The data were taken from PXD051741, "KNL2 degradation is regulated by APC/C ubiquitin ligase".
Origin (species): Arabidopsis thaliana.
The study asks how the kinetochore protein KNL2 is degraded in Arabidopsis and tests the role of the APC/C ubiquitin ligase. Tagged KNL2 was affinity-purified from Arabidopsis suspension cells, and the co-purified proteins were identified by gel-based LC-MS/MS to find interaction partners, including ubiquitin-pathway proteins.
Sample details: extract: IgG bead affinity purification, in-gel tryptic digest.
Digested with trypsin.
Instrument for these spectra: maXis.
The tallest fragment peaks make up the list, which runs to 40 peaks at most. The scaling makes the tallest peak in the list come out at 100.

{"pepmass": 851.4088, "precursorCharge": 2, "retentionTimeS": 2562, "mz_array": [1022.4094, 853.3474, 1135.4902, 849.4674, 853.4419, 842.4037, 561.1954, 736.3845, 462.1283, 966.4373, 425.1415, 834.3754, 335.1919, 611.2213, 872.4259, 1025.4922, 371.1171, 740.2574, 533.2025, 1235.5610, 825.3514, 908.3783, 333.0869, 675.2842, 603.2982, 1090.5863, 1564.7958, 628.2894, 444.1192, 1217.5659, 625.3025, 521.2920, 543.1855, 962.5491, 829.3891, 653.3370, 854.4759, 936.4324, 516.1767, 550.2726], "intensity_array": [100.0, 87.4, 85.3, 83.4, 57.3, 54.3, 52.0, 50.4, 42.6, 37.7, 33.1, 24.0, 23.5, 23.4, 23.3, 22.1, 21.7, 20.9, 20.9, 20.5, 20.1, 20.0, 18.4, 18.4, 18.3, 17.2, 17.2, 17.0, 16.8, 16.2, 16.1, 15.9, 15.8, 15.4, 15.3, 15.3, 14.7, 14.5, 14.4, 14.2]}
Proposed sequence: HGDDWELISQSVSTK
How sure: very high, 99%
Mods: none; Elemental formula: C73H112N20O27; Calculated monoisotopic mass: 1700.8006 Da; Share of listed intensity explained: 38%; Bond coverage: 7 of 14; Observed mass: 1700.803 Da; Stretches of unproven order: H1-D4, S9-Q10, S11-V12, S13-K15
Peaks accounted for:
mz,ion
335.1919,y(3)
425.1415,b(4)
521.2920,y(5)
611.2213,b(5)
736.3845,y(7)
740.2574,b(6)
825.3514,a(7)
842.4037,prec-H2O++
849.4674,y(8)
853.3474,b(7)
962.5491,y(9)
966.4373,b(8)